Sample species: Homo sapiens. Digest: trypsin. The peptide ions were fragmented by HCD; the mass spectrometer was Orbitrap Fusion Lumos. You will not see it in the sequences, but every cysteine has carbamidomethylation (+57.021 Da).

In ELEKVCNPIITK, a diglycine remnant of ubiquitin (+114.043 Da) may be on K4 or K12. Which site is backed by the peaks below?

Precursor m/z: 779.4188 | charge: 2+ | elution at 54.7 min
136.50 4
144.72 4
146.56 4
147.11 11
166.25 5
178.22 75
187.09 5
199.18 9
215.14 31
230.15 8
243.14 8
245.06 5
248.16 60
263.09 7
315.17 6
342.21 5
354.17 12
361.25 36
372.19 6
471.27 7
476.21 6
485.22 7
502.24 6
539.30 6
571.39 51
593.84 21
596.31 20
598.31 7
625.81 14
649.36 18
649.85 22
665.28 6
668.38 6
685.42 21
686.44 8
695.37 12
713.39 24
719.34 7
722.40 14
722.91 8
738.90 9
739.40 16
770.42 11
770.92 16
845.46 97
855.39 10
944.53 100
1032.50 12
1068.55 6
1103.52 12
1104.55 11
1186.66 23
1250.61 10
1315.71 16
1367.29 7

The peptide is ELEK(+114.04)VCNPIITK; the site is K4. The observation of y2 at 248.16, y7 at 845.46 and y8 at 944.53 is consistent with K4 and inconsistent with K12.

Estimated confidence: 99%
Labelled peaks: 147.11 is y1 | 248.16 is y2 | 361.25 is y3 | 571.39 is y5 | 685.42 is y6 | 845.46 is y7 | 944.53 is y8 | 1186.66 is y9 | 593.84 is y9 2+ | 1315.71 is y10 | 243.14 is b2 | 713.39 is b5 | 230.15 is y2-H2O | 649.36 is y10-H2O 2+ | 596.31 is b4-H2O | 695.37 is b5-H2O | 215.14 is a2 | 770.42 is prec-H2O 2+ | 770.92 is prec-NH3 2+ | 342.21 is internal-K(+114.04)V | 372.19 is internal-EK(+114.04) | 485.22 is internal-CNPI | 502.24 is internal-K(+114.04)VC | 649.85 is y10-H2O 2+ isotope